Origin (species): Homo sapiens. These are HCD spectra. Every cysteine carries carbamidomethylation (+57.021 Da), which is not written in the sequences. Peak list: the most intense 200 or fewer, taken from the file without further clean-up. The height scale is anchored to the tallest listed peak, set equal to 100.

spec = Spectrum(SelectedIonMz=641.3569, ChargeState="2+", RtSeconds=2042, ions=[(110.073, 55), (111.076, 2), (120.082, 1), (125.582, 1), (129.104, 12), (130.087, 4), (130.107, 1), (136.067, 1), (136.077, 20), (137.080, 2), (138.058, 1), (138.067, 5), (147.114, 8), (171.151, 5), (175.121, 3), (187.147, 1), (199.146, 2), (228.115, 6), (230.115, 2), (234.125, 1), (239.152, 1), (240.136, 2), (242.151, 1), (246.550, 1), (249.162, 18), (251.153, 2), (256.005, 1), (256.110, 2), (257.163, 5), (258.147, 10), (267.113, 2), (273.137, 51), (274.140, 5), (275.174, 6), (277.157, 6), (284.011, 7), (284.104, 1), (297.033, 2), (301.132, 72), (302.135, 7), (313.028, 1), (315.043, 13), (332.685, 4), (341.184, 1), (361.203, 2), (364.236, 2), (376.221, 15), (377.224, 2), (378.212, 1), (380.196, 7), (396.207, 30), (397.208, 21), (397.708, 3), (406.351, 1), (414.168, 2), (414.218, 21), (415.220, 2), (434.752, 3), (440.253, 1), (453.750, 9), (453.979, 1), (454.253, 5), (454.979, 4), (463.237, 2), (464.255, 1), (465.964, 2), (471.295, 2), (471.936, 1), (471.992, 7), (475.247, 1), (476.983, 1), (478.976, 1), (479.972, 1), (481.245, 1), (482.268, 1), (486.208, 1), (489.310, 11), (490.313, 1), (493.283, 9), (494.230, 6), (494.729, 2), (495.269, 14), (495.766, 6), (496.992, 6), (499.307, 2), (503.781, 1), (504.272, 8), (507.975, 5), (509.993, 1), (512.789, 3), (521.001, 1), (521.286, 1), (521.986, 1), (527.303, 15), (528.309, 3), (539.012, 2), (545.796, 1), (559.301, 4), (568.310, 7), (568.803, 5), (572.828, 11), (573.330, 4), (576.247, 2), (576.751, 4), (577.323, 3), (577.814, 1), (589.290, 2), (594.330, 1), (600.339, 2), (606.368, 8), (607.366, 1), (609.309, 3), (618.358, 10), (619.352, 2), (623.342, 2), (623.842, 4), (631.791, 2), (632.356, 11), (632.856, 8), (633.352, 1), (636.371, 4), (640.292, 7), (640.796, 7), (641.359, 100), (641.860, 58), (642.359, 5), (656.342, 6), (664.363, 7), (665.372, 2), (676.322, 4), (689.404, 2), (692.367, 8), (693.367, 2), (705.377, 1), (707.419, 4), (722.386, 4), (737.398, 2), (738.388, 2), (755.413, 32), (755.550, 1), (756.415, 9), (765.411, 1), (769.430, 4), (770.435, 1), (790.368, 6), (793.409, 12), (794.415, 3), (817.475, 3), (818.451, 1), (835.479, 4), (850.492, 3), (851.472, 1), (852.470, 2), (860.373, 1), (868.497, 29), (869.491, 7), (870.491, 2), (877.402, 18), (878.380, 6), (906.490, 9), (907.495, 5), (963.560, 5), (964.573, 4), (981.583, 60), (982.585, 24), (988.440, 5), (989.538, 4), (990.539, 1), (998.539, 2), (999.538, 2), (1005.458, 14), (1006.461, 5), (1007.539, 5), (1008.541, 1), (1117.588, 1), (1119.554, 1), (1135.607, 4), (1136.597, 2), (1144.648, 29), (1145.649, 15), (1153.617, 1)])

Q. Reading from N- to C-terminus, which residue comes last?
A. Residue: lysine (K).

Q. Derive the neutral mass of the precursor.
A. Multiplying (m/z − 1.00728) by 2 gives a neutral mass of 1280.699 Da.

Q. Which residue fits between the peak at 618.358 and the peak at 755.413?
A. They sit 137.055 apart, and that matches histidine (H) (residue mass 137.059).

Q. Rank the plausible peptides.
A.
1) HYIIHELTQK, probability 99%

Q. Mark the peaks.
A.
110.073: imm. H
111.076: imm. H M+1
129.104: y1-H2O
130.087: y1-NH3
130.107: y1-H2O M+1
136.077: imm. Y
137.080: imm. Y M+1
147.114: y1
230.115: int(TQ)
249.162: int(YI-CO)
251.153: int(IH)
257.163: y2-H2O
258.147: y2-NH3
267.113: int(HE)
273.137: a2
274.140: a2 M+1
275.174: y2
277.157: int(YI)
301.132: b2
302.135: b2 M+1
332.685: b5++
364.236: int(IIH)
376.221: y3
377.224: y3 M+1
378.212: y6++
380.196: int(IHE)
396.207: b3-H2O
414.218: b3
415.220: b3 M+1
434.752: y7++
453.750: b7++
454.253: b7++ M+1
471.295: y4-H2O
481.245: int(HELT)
489.310: y4
490.313: y4 M+1
493.283: int(IIHE)
495.269: b8-H2O++
495.766: b8-H2O++ M+1
499.307: a4
504.272: b8++
527.303: b4
528.309: b4 M+1
559.301: b9-H2O++
568.310: b9++
572.828: y9++
573.330: y9++ M+1
600.339: y5-H2O
618.358: y5
632.356: p-H2O++
632.856: p-H2O++ M+1
636.371: a5
641.359: p++
641.860: p++ M+1
642.359: p++ M+2
664.363: b5
665.372: b5 M+1
737.398: y6-H2O
738.388: y6-NH3
755.413: y6
756.415: y6 M+1
765.411: a6
793.409: b6
794.415: b6 M+1
850.492: y7-H2O
851.472: y7-NH3
868.497: y7
906.490: b7
907.495: b7 M+1
981.583: y8
982.585: y8 M+1
989.538: b8-H2O
990.539: b8-H2O M+1
1007.539: b8
1008.541: b8 M+1
1117.588: b9-H2O
1135.607: b9
1144.648: y9
1145.649: y9 M+1

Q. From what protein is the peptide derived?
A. Serpin A12 (SERPINA12, Q8IW75), residues 117 to 126.

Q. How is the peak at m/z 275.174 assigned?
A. The ion observed at m/z 275.174 is y2. It represents the last 2 residues (QK), charge 1+.